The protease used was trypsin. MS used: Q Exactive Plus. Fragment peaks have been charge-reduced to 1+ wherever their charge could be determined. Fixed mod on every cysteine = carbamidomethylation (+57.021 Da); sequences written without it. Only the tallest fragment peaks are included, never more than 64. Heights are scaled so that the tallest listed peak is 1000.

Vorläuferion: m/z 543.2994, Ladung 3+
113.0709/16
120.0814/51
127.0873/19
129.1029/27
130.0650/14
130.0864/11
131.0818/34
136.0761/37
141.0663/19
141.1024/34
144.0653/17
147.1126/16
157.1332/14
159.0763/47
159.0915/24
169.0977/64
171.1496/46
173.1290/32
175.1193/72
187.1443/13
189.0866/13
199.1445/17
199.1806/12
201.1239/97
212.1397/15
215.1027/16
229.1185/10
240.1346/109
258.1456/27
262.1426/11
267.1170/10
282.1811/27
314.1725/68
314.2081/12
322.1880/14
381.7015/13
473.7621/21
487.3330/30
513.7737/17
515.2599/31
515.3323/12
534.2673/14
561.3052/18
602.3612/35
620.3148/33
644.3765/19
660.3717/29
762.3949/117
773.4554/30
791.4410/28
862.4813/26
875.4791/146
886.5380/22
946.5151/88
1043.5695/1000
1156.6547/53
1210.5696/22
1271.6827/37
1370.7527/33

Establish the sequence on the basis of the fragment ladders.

At charge 3+, a precursor m/z of 543.2994 gives a neutral mass of 1626.876 Da.

y ions, from the C-terminus, starting at water plus a proton (19.018):
y1 175.1193: +156.1015 = R
y 487.3330: +312.2137 = perhaps R + R
y 602.3612: +115.0282 = D
y 762.3949: +160.0337 = C(+57.02)
y 875.4791: +113.0842 = L/I
y 946.5151: +71.0360 = A
y 1043.5695: +97.0544 = P
y 1156.6547: +113.0852 = L/I
y 1271.6827: +115.0280 = D
y 1370.7527: +99.0700 = V
Final y -> MH+: 257.13 = a gap that fits A + W, or E + K, or R + T (order open)

The b series is read from the N-terminus and starts from a proton (1.007):
b2 159.0763: +158.0690 = a gap that fits A + S, or G + T (order open)
b3 258.1456: +99.0693 = V

Result: [gap 158.0690]VVDLPALCD[gap 312.2137]R, incomplete where a mass is shown. L = Leu or Ile.

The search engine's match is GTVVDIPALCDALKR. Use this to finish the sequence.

The gap of 158.0690 is GT, calculated 158.069.
The gap of 312.2137 is ALK, calculated 312.216.
The peptide's calculated mass is 1626.876 Da.

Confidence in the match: 0.99
Matched peaks: y9 = 1043.5695; y7 = 875.4791; y6 = 762.3949; b3-H2O = 240.1346; TV internal = 201.1239; y8 = 946.5151; y1 = 175.1193; VVD internal = 314.1725; PA internal = 169.0977; y10 = 1156.6547; b2 = 159.0763; VV-CO internal = 171.1496; y11 = 1271.6827; y5 = 602.3612; a2 = 131.0818; PA-CO internal = 141.1024; y12 = 1370.7527; TV-CO internal = 173.1290; y4 = 487.3330; IPA internal = 282.1811; b3 = 258.1456; y8²⁺ = 473.7621; b2-H2O = 141.0663; VV internal = 199.1445; y9-NH3²⁺ = 513.7737; VD internal = 215.1027; y6²⁺ = 381.7015; DI internal = 229.1185